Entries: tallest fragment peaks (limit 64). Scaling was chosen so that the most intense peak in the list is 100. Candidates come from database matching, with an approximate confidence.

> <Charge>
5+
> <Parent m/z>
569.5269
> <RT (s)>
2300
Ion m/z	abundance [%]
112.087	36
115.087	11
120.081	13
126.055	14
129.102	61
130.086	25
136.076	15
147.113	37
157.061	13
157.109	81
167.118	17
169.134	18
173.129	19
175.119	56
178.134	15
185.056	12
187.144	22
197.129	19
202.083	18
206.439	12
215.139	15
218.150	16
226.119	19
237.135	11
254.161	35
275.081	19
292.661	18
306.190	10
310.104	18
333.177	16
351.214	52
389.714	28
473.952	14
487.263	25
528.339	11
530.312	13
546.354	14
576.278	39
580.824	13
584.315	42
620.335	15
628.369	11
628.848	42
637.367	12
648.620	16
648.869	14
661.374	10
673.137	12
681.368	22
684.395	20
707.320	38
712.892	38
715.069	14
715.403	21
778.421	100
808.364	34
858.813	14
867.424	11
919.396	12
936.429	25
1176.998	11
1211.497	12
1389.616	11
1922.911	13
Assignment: RPPPPRPVAPPTRPAPPQRPPPPSGAR
Confidence: 90%
Mods: none | Calculated monoisotopic mass: 2842.5943 Da | Precursor error: +1.3 ppm | Bonds covered: 11 of 26 | Protein match: Synaptojanin-1 (SYNJ1, O43426) | Protein positions: 1107-1133 | Observed mass: 2842.598 Da
Identified fragments: Imm-R-NH3 at 112.09; y1-H2O+ at 157.11; y1+ at 175.12; b2-NH3+ at 237.14; b2+ at 254.16; y6++ at 292.66; b3+ at 351.21; y8++ at 389.71; b13+++ at 473.95; y5+ at 487.26; y6+ at 584.32; y12-NH3++ at 620.34; y12++ at 628.85; b18+++ at 637.37; y7+ at 681.37; b6-NH3+ at 684.40; y14++ at 712.89; y21+++ at 715.07; y21+++ isotope at 715.40; y8+ at 778.42

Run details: Taxonomy: Homo sapiens. Sample details: clinical group: histologically normal; time: adult; material: frontal cortex; extract: SDS-PAGE gel protein fractionation; method: gel fractionation, LTQ Orbitrap Elite; fraction: 05. Protein cleavage by trypsin. Which fragmentation method? HCD.